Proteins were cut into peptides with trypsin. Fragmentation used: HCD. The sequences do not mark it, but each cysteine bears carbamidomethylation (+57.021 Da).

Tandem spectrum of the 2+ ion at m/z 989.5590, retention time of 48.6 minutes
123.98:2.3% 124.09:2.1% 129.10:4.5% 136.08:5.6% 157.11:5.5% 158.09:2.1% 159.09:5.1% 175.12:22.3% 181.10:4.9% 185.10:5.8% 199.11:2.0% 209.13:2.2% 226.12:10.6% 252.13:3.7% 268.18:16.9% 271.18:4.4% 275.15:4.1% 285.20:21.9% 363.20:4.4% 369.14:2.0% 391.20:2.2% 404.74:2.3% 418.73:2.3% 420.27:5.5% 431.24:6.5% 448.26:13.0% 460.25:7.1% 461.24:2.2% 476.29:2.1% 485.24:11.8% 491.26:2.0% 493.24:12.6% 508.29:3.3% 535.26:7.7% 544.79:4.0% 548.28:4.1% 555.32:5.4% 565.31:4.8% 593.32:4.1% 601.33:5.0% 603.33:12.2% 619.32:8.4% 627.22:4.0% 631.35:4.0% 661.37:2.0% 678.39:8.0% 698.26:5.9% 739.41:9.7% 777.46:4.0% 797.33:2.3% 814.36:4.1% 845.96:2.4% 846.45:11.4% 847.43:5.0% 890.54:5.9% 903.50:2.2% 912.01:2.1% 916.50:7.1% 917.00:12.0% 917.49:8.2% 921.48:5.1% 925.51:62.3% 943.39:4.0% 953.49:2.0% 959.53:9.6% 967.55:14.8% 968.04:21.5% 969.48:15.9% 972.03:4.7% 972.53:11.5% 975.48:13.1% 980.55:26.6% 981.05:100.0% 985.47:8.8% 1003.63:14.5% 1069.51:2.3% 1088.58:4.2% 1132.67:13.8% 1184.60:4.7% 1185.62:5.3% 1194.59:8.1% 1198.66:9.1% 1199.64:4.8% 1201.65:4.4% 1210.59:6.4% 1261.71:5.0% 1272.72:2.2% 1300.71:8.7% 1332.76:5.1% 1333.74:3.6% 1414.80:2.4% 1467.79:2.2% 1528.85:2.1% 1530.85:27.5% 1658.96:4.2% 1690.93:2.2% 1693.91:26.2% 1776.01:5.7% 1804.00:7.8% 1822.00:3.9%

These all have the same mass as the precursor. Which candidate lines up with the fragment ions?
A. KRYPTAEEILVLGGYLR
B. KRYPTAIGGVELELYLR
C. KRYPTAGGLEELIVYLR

Option: A; peptide: KRYPTAEEILVLGGYLR.

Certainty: 0.99
Fragment assignments: 981.05 (precursor-NH3²⁺) | 925.51 (y(16)²⁺) | 1530.85 (y(14)) | 980.55 (precursor-H2O²⁺) | 1693.91 (y(15)) | 175.12 (y(1)) | 285.20 (b(2)) | 268.18 (b(2)-NH3) | 1003.63 (y(9)) | 1132.67 (y(10)) | 975.48 (b(8)) | 448.26 (b(3)) | 917.00 (y(16)-NH3²⁺) | 846.45 (b(7)) | 1300.71 (b(11)) | 678.39 (y(6)) | 1804.00 (b(16)) | 916.50 (y(16)-H2O²⁺) | 431.24 (b(3)-NH3) | 890.54 (y(8)) | 1776.01 (a(16)) | 136.08 (Y immonium) | 157.11 (y(1)-H2O) | 420.27 (a(3)) | 1332.76 (y(12)) | 1261.71 (y(11)) | 601.33 (b(10)²⁺) | 181.10 (internal PT-H2O) | 565.31 (y(5)) | 1201.65 (b(10)) | 271.18 (y(2)-NH3) | 1088.58 (b(9)) | 548.28 (y(5)-NH3) | 631.35 (y(11)²⁺) | 777.46 (y(7)) | 544.79 (b(9)²⁺) | 508.29 (y(4)) | 845.96 (b(15)²⁺) | 391.20 (internal LGGY) | 1272.72 (a(11)) | 1690.93 (b(15)) | 158.09 (y(1)-NH3) | 491.26 (y(4)-NH3) | 199.11 (internal PT) | 661.37 (y(6)-NH3)